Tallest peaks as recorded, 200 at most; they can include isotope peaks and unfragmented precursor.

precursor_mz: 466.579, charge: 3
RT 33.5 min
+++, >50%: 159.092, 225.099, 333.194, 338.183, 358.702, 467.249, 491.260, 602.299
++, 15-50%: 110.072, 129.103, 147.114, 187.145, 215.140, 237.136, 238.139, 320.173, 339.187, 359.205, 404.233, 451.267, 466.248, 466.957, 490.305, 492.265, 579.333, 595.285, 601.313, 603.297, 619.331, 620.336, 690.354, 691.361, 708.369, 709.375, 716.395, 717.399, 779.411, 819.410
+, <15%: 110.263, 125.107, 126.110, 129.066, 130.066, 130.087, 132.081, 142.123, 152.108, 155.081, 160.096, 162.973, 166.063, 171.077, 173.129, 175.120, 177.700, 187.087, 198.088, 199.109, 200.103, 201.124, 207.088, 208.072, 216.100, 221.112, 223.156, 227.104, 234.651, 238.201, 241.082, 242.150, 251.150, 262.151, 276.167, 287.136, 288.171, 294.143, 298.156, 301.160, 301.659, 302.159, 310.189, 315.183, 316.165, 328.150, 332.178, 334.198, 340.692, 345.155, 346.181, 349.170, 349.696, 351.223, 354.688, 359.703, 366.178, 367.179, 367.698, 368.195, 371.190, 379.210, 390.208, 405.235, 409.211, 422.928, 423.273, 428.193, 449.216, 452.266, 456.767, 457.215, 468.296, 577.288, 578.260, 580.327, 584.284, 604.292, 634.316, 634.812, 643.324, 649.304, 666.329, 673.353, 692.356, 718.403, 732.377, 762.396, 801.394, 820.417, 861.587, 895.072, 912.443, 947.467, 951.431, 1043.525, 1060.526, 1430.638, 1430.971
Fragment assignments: y1 (147.114), y2 (333.194), y3 (404.233), y4 (491.260), y5 (619.331), y6 (690.354), y7 (819.410), y8 (947.467), y9 (1060.526), b2 (201.124), b3 (338.183), b4 (451.267), b5 (579.333), b6 (708.369), b6^2 (354.688), b7 (779.411), b7^2 (390.208), y1-18 (129.103), y1-17 (130.087), y2-18 (315.183), y2-17 (316.165), y5-18 (601.313), y5-17 (602.299), y5-18^2 (301.160), y7-18 (801.394), y9-17 (1043.525), y11-17^2 (634.316), b3-18 (320.173), b6-17^2 (346.181), b7-17 (762.396), a2 (173.129), a3 (310.189), a4 (423.273), internal-QS-18 (198.088), internal-AQ (200.103), internal-SH-18 (207.088), internal-QS (216.100), internal-HI-28 (223.156), internal-SH (225.099), internal-IQ (242.150), internal-HI (251.150), internal-AQS (287.136), internal-SAW (345.155), internal-HIQ (379.210), H immonium (110.072), W immonium (159.092), W immonium iso1 (160.096), y5-18^2 iso1 (301.659), y2 iso1 (334.198), b3 iso1 (339.187), y3 iso1 (405.235), b4 iso1 (452.266), y4 iso1 (492.265), y5 iso1 (620.336), b6 iso1 (709.375), y7 iso1 (820.417)
Match: LSHIQEAQSAWK (99%)
Intensity explained: 53%; Bonds covered: 10 of 11; From protein: Probable splicing factor YJU2B (YJU2B, P13994); Location: 166-177; Measured neutral mass: 1396.715 Da; Residues the ladder does not order: L1-S2

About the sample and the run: The analysed material came from Homo sapiens. For these spectra the fragmentation method was HCD.